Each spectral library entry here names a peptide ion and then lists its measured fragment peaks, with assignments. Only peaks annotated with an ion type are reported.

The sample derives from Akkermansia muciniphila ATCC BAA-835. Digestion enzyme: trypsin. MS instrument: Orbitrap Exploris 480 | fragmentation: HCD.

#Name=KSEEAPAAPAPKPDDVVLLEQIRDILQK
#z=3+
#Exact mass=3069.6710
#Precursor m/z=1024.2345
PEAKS
[129.102, 31] "y1-H2O"
[147.113, 11] "y1"
[226.155, 16] "int PK"
[240.134, 8] "int APA"
[257.160, 6] "y2-H2O"
[258.144, 10] "y2-NH3"
[275.172, 14] "y2"
[388.256, 10] "y3"
[417.159, 8] "int SEEA"
[456.207, 6] "b4-H2O"
[474.218, 9] "b4"
[501.341, 9] "y4"
[517.262, 9] "a5"
[527.244, 14] "b5-H2O"
[545.257, 59] "b5"
[695.345, 6] "b14^2"
[713.346, 14] "b7"
[752.865, 6] "b15^2"
[766.370, 7] "b8-H2O"
[772.466, 8] "y6"
[784.382, 64] "b8"
[851.944, 8] "b17^2"
[908.479, 10] "b18^2"
[947.539, 15] "y16^2"
[952.483, 30] "b10"
[965.024, 7] "b19^2"
[981.540, 13] "y27^3"
[1013.604, 7] "y8"
[1018.230, 15] "p-H2O^3"
[1018.558, 38] "p-NH3^3"
[1060.113, 24] "y18^2"
[1135.648, 9] "y20-NH3^2"
[1142.662, 16] "y9"
[1144.157, 89] "y20^2"
[1177.624, 8] "b12"
[1179.666, 15] "y21^2"
[1215.197, 6] "y22^2"
[1255.214, 8] "y23-NH3^2"
[1255.728, 18] "y10"
[1263.724, 100] "y23^2"
[1285.681, 10] "b24^2"
[1299.246, 18] "y24^2"
[1342.228, 9] "b25^2"
[1368.828, 11] "y11"
[1398.767, 21] "b26^2"
[1462.800, 10] "b27^2"
[1471.796, 9] "y27^2"
END
Match confidence: 0.99

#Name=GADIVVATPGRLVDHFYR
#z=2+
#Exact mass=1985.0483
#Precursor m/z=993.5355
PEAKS
[110.072, 2] "imm(H)"
[157.109, 2] "y1-H2O"
[175.119, 10] "y1"
[244.093, 4] "b3"
[329.184, 3] "a4"
[338.181, 2] "y2"
[357.176, 7] "b4"
[428.250, 2] "a5"
[456.245, 7] "b5"
[555.310, 2] "b6"
[605.287, 2] "y4-NH3"
[622.310, 100] "y4"
[630.337, 4] "y10^2"
[680.860, 2] "y11^2"
[727.398, 2] "b8"
[737.338, 2] "y5"
[751.421, 2] "b15^2"
[815.442, 2] "y14^2"
[824.950, 2] "b16^2"
[871.989, 38] "y15^2"
[906.478, 2] "b17^2"
[920.985, 1] "y16-NH3^2"
[929.491, 2] "y16^2"
[949.488, 3] "y7"
[984.528, 25] "p-H2O^2"
[985.024, 37] "p-NH3^2"
[1242.633, 9] "y10-NH3"
[1249.729, 2] "b13"
[1259.665, 3] "y10"
[1343.674, 3] "y11-NH3"
[1364.755, 66] "b14"
[1513.804, 4] "y13-NH3"
END
Match confidence: 0.99

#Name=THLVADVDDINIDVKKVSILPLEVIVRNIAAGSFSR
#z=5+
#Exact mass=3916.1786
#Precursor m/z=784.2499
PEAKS
[120.081, 13] "imm(F)"
[201.124, 8] "int SI"
[229.119, 7] "int DI"
[239.114, 24] "b2"
[352.199, 18] "b3"
[451.267, 8] "b4"
[576.997, 26] "y16^3"
[589.325, 6] "y11^2"
[637.327, 10] "b6"
[645.869, 9] "y12^2"
[695.404, 17] "y13^2"
[736.398, 6] "b7"
[759.923, 30] "y14^2"
[816.469, 20] "y15^2"
[864.993, 100] "y16^2"
[871.172, 6] "y24^3"
[876.480, 9] "b24^3"
[908.865, 6] "y25^3"
[921.535, 10] "y17^2"
[946.876, 12] "y26^3"
[966.454, 25] "b9"
[1021.580, 10] "y19^2"
[1038.566, 7] "b19^2"
[1061.272, 7] "y29^3"
[1071.119, 6] "y20^2"
[1071.620, 10] "y20^2 13C"
[1079.548, 7] "b10"
END
Match confidence: 0.90

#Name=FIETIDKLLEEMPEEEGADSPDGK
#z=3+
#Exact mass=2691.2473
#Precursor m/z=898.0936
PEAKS
[102.055, 32] "imm(E)"
[104.053, 42] "imm(M)"
[120.081, 95] "imm(F)"
[129.102, 90] "y1-H2O"
[199.108, 19] "int PE-CO"
[213.088, 15] "int PD"
[227.102, 37] "int PE"
[233.165, 80] "a2"
[261.159, 31] "b2"
[356.146, 21] "int PEE"
[416.216, 35] "y4"
[491.249, 14] "b4"
[503.245, 47] "y5"
[615.760, 100] "y12^2"
[618.270, 21] "y6"
[746.327, 51] "y8"
[875.361, 25] "y9"
[942.524, 27] "b8-H2O"
[943.500, 16] "b8-NH3"
[960.521, 22] "b8"
[1004.416, 32] "y10"
[1073.610, 21] "b9"
[1133.477, 22] "y11"
[1230.517, 100] "y12"
[1331.710, 31] "b11"
END
Match confidence: 0.99